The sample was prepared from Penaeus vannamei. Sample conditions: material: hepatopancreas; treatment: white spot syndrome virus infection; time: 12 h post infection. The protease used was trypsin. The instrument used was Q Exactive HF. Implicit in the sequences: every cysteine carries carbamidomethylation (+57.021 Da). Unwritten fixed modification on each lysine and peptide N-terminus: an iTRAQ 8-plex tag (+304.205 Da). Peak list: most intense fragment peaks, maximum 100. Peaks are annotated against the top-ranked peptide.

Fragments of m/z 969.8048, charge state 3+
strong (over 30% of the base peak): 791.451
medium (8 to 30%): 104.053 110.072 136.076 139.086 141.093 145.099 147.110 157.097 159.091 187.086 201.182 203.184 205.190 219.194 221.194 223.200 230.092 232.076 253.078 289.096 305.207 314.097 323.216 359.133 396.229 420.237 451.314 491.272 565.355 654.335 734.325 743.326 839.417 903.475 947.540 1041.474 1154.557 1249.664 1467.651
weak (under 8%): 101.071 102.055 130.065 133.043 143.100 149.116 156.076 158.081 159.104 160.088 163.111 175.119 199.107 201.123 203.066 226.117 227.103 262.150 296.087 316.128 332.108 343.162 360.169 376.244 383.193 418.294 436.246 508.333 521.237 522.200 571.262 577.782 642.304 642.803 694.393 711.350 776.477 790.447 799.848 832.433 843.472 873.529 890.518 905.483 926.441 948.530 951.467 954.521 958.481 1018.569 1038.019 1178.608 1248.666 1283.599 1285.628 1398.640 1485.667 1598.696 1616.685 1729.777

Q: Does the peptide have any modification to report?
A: Nope.

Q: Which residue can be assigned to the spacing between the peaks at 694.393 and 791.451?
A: For a gap of 97.058, the match is proline (P), with residue mass 97.053.

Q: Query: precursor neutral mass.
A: 2906.393 Da, the result of (m/z minus 1.00728) times 3.

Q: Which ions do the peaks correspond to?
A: 101.071: Q immonium; 102.055: E immonium; 104.053: M immonium; 133.043: C(cam) immonium; 136.076: Y immonium; 289.096: internal CAG; 314.097: internal EDS-H2O; 332.108: internal EDS; 383.193: internal GVPE; 396.229: y5^2+; 420.237: b1; 451.314: y1; 491.272: b2; 508.333: y2; 565.355: y3; 654.335: b3; 694.393: y4; 711.350: b4; 791.451: y5; 839.417: b5; 890.518: y6; 926.441: b6; 947.540: y7; 1018.569: y8; 1041.474: b7; 1154.557: b8; 1178.608: y9; 1283.599: b9; 1398.640: b10; 1467.651: b11-H2O; 1485.667: b11; 1598.696: b12-H2O; 1616.685: b12; 1729.777: b13

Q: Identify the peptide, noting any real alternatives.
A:
1) DAYGQSDIEDSMICAGVPEGGK [near certain, 99%]